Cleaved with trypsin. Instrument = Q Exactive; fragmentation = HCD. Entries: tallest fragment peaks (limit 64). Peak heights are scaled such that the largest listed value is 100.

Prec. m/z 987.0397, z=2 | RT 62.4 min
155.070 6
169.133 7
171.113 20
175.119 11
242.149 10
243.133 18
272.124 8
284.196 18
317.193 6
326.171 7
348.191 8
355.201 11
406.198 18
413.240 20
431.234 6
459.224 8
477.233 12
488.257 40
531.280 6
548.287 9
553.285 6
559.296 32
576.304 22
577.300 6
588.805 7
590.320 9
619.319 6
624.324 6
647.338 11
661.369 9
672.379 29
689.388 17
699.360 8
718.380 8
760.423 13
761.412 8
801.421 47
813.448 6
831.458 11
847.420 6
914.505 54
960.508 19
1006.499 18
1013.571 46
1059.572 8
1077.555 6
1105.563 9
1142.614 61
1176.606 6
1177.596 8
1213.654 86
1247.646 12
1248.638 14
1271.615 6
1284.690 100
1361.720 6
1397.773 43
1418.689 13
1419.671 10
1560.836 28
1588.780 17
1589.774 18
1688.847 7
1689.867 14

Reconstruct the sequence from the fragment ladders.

The precursor appears at m/z 987.0397 with charge 2+; its neutral mass is 1972.065 Da.

Series: y; read from: C-terminus; start: water plus a proton (19.018):
y1 175.119: +156.101 = R
y3 317.193: +142.074 = perhaps A + A
y4 431.234: +114.041 = N
y5 488.257: +57.023 = G
y6 559.296: +71.039 = A
y7 672.379: +113.083 = L/I
y8 801.421: +129.042 = E
y9 914.505: +113.084 = L/I
y10 1013.571: +99.066 = V
y11 1142.614: +129.043 = E
y12 1213.654: +71.040 = A
y13 1284.690: +71.036 = A
y14 1397.773: +113.083 = L/I
y15 1560.836: +163.063 = Y
y16 1689.867: +129.031 = E
Delta (MH+ - last y): 283.21 = a gap that this step does not resolve

b ladder as read from the N-terminus, with a proton (1.007) as the base:
b2 171.113: +170.106 = possibly A + V, or G + L/I (order not shown)
b3 284.196: +113.083 = L/I
b4 413.240: +129.044 = E
b5 576.304: +163.064 = Y
b6 689.388: +113.084 = L/I
b7 760.423: +71.035 = A
b8 831.458: +71.035 = A
b9 960.508: +129.050 = E
b10 1059.572: +99.064 = V

Sequence with mass gaps: [170.106 Da]LEYLAAEVLELAGN[142.074 Da]R. Leu and Ile weigh the same, so both are written L.

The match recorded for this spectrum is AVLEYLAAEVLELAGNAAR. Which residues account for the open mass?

170.106 = AV (calculated 170.106)
142.074 = AA (calculated 142.074)
Calculated mass 1972.063 Da; observed 1972.065 Da.

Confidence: confident
Annotated peaks: 175.119 y1 +R, 317.193 y3 +AA, 431.234 y4 +N, 488.257 y5 +G, 559.296 y6 +A, 672.379 y7 +L, 801.421 y8 +E, 914.505 y9 +L, 1013.571 y10 +V, 1142.614 y11 +E, 1213.654 y12 +A, 1284.690 y13 +A, 1397.773 y14 +L, 1560.836 y15 +Y, 1689.867 y16 +E, 171.113 b2 +AV, 284.196 b3 +L, 413.240 b4 +E, 576.304 b5 +Y, 689.388 b6 +L, 760.423 b7 +A, 831.458 b8 +A, 960.508 b9 +E, 1059.572 b10 +V, 813.448 b8-H2O, 242.149 int(LAG), 243.133 int(LE), 272.124 int(AAE), 348.191 int(YLA), 406.198 int(LEY), 477.233 int(EYLA)